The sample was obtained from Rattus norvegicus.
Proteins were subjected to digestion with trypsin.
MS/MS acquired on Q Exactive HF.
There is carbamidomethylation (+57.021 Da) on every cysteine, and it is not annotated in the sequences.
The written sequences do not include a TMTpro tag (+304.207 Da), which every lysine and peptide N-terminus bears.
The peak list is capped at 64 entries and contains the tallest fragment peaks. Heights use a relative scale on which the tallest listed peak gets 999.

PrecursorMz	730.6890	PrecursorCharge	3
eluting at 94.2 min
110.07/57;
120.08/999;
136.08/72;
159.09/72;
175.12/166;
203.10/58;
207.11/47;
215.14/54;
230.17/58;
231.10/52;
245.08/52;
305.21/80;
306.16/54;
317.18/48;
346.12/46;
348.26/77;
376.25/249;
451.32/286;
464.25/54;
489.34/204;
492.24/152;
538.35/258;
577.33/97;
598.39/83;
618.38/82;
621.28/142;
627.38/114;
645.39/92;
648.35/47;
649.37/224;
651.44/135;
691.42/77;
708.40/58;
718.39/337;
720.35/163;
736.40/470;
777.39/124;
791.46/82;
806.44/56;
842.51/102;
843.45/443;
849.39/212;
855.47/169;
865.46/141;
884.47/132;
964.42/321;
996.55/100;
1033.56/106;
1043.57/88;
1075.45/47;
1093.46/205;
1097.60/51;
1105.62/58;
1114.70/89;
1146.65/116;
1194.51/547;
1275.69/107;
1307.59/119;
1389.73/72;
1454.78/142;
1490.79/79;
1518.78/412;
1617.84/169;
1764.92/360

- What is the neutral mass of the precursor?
  Applying (m/z − 1.00728) × 3 yields 2189.045 Da.

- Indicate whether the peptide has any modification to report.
  No, none to report.

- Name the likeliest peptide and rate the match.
  ALCSFITEDEVEWMR
Certainty: 0.99
Close rivals: none in contention

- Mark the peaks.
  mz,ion
175.12,y(1)
306.16,y(2)
492.24,y(3)
621.28,y(4)
720.35,y(5)
849.39,y(6)
964.42,y(7)
1093.46,y(8)
1194.51,y(9)
1307.59,y(10)
376.25,b(1)
489.34,b(2)
649.37,b(3)
736.40,b(4)
996.55,b(6)
1097.60,b(7)
1075.45,y(8)-H2O
718.39,b(4)-H2O
865.46,b(5)-H2O
348.26,a(1)
708.40,a(4)
203.10,int. TE-CO
215.14,int. IT
231.10,int. TE
245.08,int. ED
346.12,int. TED
120.08,immonium F
159.09,immonium W
305.21,whole tag

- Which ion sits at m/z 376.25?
  m/z 376.25 represents b(1), namely the first residue (A), charge 1+.

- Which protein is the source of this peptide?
  Small ribosomal subunit protein uS9m (Mrps9, A6INQ7), residues 345 to 359.

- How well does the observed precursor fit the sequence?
  Calculation gives m/z 730.6892, hence an error of -0.3 ppm.

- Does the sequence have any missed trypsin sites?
  No missed cleavages.